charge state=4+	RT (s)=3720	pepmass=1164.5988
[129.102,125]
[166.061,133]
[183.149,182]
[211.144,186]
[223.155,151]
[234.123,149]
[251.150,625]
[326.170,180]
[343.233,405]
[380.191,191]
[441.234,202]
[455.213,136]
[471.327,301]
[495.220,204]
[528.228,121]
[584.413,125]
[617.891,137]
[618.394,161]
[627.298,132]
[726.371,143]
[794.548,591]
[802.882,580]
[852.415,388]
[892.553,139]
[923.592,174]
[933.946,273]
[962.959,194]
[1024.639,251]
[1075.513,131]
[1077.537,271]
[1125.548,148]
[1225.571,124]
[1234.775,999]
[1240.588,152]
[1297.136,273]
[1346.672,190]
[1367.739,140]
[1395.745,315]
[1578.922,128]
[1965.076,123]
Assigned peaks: 343.233 y3; 471.327 y4; 584.413 y5; 794.548 y7; 923.592 y8; 1024.639 y9; 1234.775 y11; 617.891 y11²⁺; 1578.922 y14; 251.150 b2; 380.191 b3; 495.220 b4; 1077.537 b8; 1346.672 b11; 802.882 b13²⁺; 852.415 b14²⁺; 933.946 b15²⁺; 1075.513 b18²⁺; 129.102 y1-H2O; 223.155 a2; 183.149 internal PL-CO; 211.144 internal PL; 326.170 internal PEV; 441.234 internal PLTE; 455.213 internal PEVE; 528.228 internal PTAEE; 627.298 internal PTAEEV; 618.394 y11²⁺ iso1
Proposed peptides: {"LHEDKKYYPTAEEVYGPEVETIVQEEDTQPLTEPIIKPVK": "90%"}
PTMs: none
Chemical formula: C211H328N48O70
Precursor error: +1.7 ppm
Explained intensity: 79%
Bonds covered: 17 of 39
Protein's organism: Homo sapiens
Order not fixed by the main ion series: L1-H2, K5-Y8, P9-A11, G16-E18, V19-E26, D27-Q29, P30-L31, P34-I35, P38-K40

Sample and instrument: The specimen is from Homo sapiens. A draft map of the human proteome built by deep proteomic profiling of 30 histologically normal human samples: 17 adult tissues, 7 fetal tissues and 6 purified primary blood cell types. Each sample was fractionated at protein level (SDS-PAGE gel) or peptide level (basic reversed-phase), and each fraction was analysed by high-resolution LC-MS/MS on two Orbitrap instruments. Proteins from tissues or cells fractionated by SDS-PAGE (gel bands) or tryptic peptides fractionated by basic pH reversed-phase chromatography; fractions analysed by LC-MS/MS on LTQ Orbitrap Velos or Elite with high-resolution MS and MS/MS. Sample conditions: clinical group: histologically normal; time: fetal; material: ovary; extract: basic reversed-phase peptide fractionation; method: basic reversed-phase fractionation, LTQ Orbitrap Elite; fraction: 04. MS/MS fragmentation: HCD.